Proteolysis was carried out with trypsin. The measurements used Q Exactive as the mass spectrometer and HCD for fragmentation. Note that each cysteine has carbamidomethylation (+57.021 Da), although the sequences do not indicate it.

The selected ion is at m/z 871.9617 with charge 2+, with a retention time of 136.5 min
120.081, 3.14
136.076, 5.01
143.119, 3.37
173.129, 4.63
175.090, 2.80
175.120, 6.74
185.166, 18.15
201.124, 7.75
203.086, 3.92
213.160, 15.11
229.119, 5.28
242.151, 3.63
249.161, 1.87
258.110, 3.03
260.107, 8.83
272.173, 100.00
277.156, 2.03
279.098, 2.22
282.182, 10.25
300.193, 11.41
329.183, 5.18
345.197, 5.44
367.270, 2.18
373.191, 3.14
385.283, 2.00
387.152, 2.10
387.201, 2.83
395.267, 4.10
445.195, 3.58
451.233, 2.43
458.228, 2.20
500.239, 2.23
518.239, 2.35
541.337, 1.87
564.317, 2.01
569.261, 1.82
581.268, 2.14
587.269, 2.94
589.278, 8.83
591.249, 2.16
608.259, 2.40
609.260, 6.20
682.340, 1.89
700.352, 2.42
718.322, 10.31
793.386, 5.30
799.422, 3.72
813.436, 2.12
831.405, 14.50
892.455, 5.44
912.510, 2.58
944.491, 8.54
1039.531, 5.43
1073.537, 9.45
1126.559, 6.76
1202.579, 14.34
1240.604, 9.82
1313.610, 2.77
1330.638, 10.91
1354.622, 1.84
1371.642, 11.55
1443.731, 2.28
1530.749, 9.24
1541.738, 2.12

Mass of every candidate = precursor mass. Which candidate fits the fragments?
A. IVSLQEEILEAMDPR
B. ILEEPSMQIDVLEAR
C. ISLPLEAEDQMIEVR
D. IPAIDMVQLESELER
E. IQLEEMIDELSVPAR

Which one? A, IVSLQEEILEAMDPR.

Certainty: 99%
What each peak is: {"internal SL-CO": 173.13, "internal AM-CO": 175.09, "y1": 175.12, "a2": 185.17, "internal SL": 201.12, "internal AM": 203.09, "b2": 213.16, "internal LQ": 242.15, "internal QE": 258.11, "y2": 272.17, "b3-H2O": 282.18, "b3": 300.19, "internal SLQ": 329.18, "internal QEE": 387.15, "y3": 387.20, "b4-H2O": 395.27, "internal SLQE": 458.23, "internal LQEE": 500.24, "y4": 518.24, "b5": 541.34, "y5": 589.28, "y6": 718.32, "b7": 799.42, "y7": 831.41, "b8": 912.51, "y8": 944.49, "y9": 1073.54, "y10": 1202.58, "y11-NH3": 1313.61, "y11": 1330.64, "y12": 1443.73, "y13": 1530.75}